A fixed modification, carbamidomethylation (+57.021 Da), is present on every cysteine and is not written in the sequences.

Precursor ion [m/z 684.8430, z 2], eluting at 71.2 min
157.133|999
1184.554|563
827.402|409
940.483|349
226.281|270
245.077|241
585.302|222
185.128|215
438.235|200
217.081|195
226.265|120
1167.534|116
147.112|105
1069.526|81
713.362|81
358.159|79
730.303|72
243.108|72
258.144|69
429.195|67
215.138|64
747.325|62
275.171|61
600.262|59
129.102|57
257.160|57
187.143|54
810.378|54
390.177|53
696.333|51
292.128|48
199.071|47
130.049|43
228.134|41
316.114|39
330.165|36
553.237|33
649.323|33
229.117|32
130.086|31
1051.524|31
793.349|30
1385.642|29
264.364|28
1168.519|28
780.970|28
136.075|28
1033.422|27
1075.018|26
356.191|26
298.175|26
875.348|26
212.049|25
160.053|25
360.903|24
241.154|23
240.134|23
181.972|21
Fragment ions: y1-H2O (129.102); y1-NH3 (130.086); imm Y (136.075); y1 (147.112); a2 (157.133); b2 (185.128); int. N[+0.9840]E-CO (217.081); int. IN (228.134); int. LN[+0.9840] (229.117); int. NQ (243.108); int. N[+0.9840]E (245.077); y2-H2O (257.160); y2-NH3 (258.144); y2 (275.171); int. YQ (292.128); int. INQ (356.191); int. LN[+0.9840]E (358.159); int. NQF (390.177); b4 (429.195); y3 (438.235); int. NQFY (553.237); y4 (585.302); y10++ (649.323); y5-NH3 (696.333); y5 (713.362); y6-NH3 (810.378); y6 (827.402); y7 (940.483); y8-H2O (1051.524); y8 (1069.526); y9-NH3 (1167.534); y9 (1184.554)
Rank 1: ALN[+0.9840]EINQFYQK (99%)
Modified residues: deamidation on N3; Elemental formula: C62H93N15O20; Error: -0.5 ppm; Bonds covered: 10 of 10; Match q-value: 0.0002; Observed mass: 1367.671 Da

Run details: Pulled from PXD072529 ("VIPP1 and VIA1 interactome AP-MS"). The study covers Synechocystis sp. PCC 6803 and Chlamydomonas reinhardtii. Sample conditions: extract: co-immunoprecipitation eluate, in-gel trypsin digest. The peptides come from proteins digested with trypsin. The spectra were recorded with HCD fragmentation.